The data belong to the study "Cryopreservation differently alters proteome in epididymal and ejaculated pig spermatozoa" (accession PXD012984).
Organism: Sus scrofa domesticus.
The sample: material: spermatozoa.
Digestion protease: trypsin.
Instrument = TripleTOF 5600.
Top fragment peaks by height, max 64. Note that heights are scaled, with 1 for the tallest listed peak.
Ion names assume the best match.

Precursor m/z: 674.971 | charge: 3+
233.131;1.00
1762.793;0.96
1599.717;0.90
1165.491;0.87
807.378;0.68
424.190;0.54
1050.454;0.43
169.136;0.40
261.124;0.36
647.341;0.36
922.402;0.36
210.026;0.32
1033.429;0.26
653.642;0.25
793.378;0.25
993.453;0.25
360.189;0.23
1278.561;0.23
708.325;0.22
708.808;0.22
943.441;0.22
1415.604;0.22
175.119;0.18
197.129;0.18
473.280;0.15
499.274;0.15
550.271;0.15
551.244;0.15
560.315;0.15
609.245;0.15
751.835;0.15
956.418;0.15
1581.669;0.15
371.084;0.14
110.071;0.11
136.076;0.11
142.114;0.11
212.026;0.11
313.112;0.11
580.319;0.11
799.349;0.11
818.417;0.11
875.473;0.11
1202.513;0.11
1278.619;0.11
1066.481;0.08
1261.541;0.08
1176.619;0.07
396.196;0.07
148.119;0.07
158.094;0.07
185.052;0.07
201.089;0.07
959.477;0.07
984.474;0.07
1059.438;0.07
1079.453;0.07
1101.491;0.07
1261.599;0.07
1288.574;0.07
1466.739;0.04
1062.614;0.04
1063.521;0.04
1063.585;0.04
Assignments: y1 +R 175.12 | y4 +NIA 473.28 | y5 +S 560.32 | y6 +S 647.34 | y7 +C[Carbamidomethyl] 807.38 | y8 +D 922.40 | y9 +Q 1050.45 | y10 +D 1165.49 | y11 +L 1278.56 | y12 2+ +H 708.33 | y13 2+ +S 751.84 | y14 +P 1599.72 | y15 +Y 1762.79 | b2 +M[Oxidation]L 261.12 | b3 +Y 424.19 | b9 1101.49 | b9 2+ 551.24 | y1-NH3 158.09 | y9-NH3 1033.43 | y11-NH3 1261.54 | b2-CH4SO 197.13 | b3-CH4SO 360.19 | a2 233.13 | a3 396.20 | precursor-CH4SO 3+ 653.64 | imm. H 110.07 | imm. Y 136.08
Best hit: M[Oxidation]LYPSHLDQDC[Carbamidomethyl]SSNIAR
Confidence in the match: confident
PTMs: oxidation on M1 and carbamidomethylation on C11
Molecular formula: C83H131N25O30S2
Calculated monoisotopic mass: 2021.8935 Da
Share of listed intensity explained: 66%
Neutral mass: 2021.891 Da
Residues the ladder does not order: M1-L2, N14-A16